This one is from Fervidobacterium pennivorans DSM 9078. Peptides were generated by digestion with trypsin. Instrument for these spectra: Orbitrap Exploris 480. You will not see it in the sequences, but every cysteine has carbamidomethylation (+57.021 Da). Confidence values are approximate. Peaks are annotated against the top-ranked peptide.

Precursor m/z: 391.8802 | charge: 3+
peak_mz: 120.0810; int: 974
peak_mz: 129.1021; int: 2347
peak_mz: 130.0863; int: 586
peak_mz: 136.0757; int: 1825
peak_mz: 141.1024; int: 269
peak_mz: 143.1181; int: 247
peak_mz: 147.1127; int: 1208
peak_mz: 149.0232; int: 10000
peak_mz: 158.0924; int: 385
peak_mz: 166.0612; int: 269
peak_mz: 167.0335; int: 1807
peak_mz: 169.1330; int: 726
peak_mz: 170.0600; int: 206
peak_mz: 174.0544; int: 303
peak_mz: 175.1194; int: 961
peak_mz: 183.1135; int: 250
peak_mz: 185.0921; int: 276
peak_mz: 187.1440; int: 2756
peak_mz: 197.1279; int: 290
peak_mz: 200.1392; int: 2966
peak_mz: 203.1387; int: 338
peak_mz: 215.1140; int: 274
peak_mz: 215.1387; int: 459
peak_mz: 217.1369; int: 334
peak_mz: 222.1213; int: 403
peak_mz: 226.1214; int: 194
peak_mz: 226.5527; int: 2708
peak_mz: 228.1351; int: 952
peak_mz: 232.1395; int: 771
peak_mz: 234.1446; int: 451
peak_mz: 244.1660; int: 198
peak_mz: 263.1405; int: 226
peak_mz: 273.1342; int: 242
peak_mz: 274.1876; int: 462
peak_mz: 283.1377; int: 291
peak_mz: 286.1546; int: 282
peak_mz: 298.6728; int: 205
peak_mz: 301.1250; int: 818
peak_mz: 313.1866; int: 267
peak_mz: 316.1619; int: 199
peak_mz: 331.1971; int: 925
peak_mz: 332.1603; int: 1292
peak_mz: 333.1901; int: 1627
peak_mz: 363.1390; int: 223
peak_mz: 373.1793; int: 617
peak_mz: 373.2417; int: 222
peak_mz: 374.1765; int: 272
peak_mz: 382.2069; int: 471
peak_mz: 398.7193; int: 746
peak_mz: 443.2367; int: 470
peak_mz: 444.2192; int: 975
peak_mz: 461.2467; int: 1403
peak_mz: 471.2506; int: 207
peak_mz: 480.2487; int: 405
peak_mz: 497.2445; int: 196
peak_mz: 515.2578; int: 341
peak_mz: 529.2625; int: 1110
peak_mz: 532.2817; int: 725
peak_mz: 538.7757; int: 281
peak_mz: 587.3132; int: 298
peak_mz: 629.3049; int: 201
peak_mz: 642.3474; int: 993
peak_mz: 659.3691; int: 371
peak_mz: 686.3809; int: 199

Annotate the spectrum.
mz,ion
147.1127,y1
234.1446,y2
331.1971,y3
659.3691,y6
398.7193,y7²⁺
480.2487,y8²⁺
215.1387,b2
515.2578,b4
129.1021,y1-H2O
130.0863,y1-NH3
313.1866,y3-H2O
642.3474,y6-NH3
197.1279,b2-H2O
497.2445,b4-H2O
187.1440,a2
587.3132,prec²⁺
136.0757,immonium Y

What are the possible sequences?
TIYHQSLPSK (0.99)

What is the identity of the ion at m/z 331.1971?
The signal at m/z 331.1971 is annotated y3: the last 3 residues (PSK), charge 1+.

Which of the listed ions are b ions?
b2 and b4.

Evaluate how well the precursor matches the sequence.
Calculated m/z 391.8803 implies an error of -0.2 ppm.

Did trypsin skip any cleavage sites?
Missed cleavages: none.